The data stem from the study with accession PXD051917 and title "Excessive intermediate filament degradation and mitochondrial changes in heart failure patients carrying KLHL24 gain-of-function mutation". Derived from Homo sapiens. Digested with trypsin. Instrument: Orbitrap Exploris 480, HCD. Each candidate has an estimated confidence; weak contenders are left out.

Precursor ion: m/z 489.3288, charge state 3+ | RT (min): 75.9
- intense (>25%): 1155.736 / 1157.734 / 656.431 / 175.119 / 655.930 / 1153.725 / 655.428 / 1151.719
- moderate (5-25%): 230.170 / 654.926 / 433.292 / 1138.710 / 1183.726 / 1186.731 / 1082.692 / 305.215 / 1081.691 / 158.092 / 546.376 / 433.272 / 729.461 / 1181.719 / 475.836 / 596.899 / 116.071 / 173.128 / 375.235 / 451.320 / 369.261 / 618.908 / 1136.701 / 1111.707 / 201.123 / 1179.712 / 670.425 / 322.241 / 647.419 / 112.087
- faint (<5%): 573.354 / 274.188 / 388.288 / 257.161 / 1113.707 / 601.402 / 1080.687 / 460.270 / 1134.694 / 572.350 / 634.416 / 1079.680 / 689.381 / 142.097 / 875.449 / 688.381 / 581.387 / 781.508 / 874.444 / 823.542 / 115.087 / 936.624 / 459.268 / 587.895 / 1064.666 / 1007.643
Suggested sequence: [TMTpro]-K[TMTpro]QLITVR (secure, 98%)
Mods: a TMTpro tag on the N-terminus and a TMTpro tag on K1; Error: +0.6 ppm; Cleavages seen: 5 of 6; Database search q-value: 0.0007; Protein match: Supervillin (SVIL, O95425); Protein's organism: Homo sapiens; Order taken from the database: none
Assigned peaks: [(175.119, "y1"), (274.188, "y2"), (375.235, "y3"), (601.402, "y5"), (729.461, "y6"), (369.261, "b1^2"), (433.292, "b2^2"), (546.376, "b4^2"), (596.899, "b5^2"), (158.092, "y1-NH3"), (257.161, "y2-NH3"), (587.895, "b5-H2O^2"), (112.087, "imm. R-NH3"), (305.215, "intact tag")]